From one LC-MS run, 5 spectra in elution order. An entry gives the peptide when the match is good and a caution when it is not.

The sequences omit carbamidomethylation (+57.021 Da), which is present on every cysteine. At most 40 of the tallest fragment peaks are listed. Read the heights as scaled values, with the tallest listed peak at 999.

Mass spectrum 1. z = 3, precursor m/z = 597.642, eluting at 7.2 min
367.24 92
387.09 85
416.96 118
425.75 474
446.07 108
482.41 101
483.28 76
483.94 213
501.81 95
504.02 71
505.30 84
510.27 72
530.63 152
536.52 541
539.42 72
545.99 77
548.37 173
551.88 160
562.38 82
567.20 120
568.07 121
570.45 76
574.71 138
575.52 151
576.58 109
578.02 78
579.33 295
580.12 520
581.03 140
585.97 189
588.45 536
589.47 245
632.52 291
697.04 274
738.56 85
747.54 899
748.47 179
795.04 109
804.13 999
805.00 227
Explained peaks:
* 482.41 = y(9)++
* 574.71 = y(11)++
* 632.52 = y(12)++
* 697.04 = y(13)++
* 747.54 = y(14)++
* 804.13 = y(15)++
* 536.52 = y(15)+++
* 510.27 = b(5)-H2O
Possible sequences: {"AIITEDGKVN(+0.98)GVTESTR": "medium, 70%"}

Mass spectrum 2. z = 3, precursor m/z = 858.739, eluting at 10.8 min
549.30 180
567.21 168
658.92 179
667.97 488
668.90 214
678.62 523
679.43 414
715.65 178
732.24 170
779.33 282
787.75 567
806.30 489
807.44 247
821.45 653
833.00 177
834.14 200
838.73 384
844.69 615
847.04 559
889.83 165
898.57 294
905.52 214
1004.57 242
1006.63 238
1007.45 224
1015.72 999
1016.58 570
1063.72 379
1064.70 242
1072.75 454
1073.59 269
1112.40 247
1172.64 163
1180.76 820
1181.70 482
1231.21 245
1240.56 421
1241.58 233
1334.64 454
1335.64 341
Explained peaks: nothing assigned
Possible sequences: no peptide assigned

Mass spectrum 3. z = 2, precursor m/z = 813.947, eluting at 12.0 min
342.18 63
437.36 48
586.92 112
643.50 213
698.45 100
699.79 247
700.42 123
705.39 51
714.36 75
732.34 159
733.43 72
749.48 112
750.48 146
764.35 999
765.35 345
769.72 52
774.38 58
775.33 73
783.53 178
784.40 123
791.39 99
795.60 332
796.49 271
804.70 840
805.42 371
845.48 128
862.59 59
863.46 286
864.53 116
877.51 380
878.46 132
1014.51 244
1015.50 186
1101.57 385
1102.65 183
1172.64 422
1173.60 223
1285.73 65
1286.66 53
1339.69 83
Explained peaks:
* 764.35 = y(6)
* 877.51 = y(7)
* 1014.51 = y(8)
* 1101.57 = y(9)
* 1172.64 = y(10)
* 586.92 = y(10)++
* 1285.73 = y(11)
* 643.50 = y(11)++
* 699.79 = y(12)++
* 749.48 = y(13)++
* 342.18 = b(3)
* 750.48 = b(7)
* 863.46 = b(8)
* 1339.69 = b(12)
* 437.36 = b(4)-H2O
* 732.34 = b(7)-H2O
* 845.48 = b(8)-H2O
* 804.70 = precursor-H2O++
* 765.35 = y(6) isotope
* 864.53 = b(8) isotope
* 878.46 = y(7) isotope
* 1015.50 = y(8) isotope
* 1102.65 = y(9) isotope
* 1173.60 = y(10) isotope
* 1286.66 = y(11) isotope
Possible sequences: {"Q(+0.98)VLIASHLPSYELR": "high, 98%"}
Modifications: deamidation on Q1
Explained intensity: 75%

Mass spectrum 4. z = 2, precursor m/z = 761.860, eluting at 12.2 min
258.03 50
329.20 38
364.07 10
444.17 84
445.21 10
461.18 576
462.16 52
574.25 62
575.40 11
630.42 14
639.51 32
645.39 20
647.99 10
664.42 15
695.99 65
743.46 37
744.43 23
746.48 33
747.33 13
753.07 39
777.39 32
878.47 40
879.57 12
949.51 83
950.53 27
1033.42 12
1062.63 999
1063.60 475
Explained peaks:
* 461.18 = y(4)
* 574.25 = y(5)
* 645.39 = y(6)
* 746.48 = y(7)
* 664.42 = b(5)
* 777.39 = b(6)
* 878.47 = b(7)
* 949.51 = b(8)
* 1062.63 = b(9)
* 695.99 = b(12)++
* 444.17 = y(4)-NH3
* 753.07 = precursor-H2O++
* 445.21 = y(4)-NH3 isotope
* 462.16 = y(4) isotope
* 575.40 = y(5) isotope
* 747.33 = y(7) isotope
* 879.57 = b(7) isotope
* 950.53 = b(8) isotope
* 1063.60 = b(9) isotope
Possible sequences: {"MRNFDLTAIPCAN": "high, 99%"}
Modifications: only the fixed ones
Explained intensity: 92%
Protein match: Acetyl-CoA carboxylase 1 (Acaca, Q5SWU9)

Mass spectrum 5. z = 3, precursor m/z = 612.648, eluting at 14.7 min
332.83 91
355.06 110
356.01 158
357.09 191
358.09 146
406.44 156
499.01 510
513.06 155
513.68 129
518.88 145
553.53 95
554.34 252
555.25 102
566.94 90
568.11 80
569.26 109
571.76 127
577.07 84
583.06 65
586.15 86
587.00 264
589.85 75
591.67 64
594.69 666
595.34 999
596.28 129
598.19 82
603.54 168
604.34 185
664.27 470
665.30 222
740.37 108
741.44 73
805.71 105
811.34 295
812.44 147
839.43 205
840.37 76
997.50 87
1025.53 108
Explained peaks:
* 664.27 = y(6)
* 332.83 = y(6)++
* 811.34 = y(7)
* 997.50 = y(8)
* 499.01 = y(8)++
* 805.71 = y(14)++
* 355.06 = b(3)
* 554.34 = b(5)
* 740.37 = b(7)
* 839.43 = b(8)
* 1025.53 = b(9)
* 587.00 = b(10)++
* 604.34 = y(10)-H2O++
* 555.25 = b(5) isotope
* 665.30 = y(6) isotope
* 812.44 = y(7) isotope
* 840.37 = b(8) isotope
Possible sequences: {"IIQQAGQ(+0.98)VWFPDSAFK": "low, 55%", "IIQQ(+0.98)AGQVWFPDSAFK": "very low, 30%", "IIQ(+0.98)QAGQVWFPDSAFK": "very low, 10%"}
Protein match: Acetyl-CoA carboxylase 1 (Acaca, Q5SWU9)

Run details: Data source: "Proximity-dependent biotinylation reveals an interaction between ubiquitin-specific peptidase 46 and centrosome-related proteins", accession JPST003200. organism=Mus musculus. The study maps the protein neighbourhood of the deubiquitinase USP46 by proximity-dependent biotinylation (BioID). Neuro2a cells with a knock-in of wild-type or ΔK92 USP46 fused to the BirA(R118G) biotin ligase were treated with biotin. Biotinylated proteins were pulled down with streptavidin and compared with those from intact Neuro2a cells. The sample: strain: Neuro2a; material: cells; treatment: biotin; extract: streptavidin pull-down, SDS-PAGE gel slice, in-gel trypsin digest; method: nanoLC C18, LTQ-Orbitrap Velos Pro, data-dependent CID. The protease here was trypsin. Fragment m/z values are accurate only to about 0.5.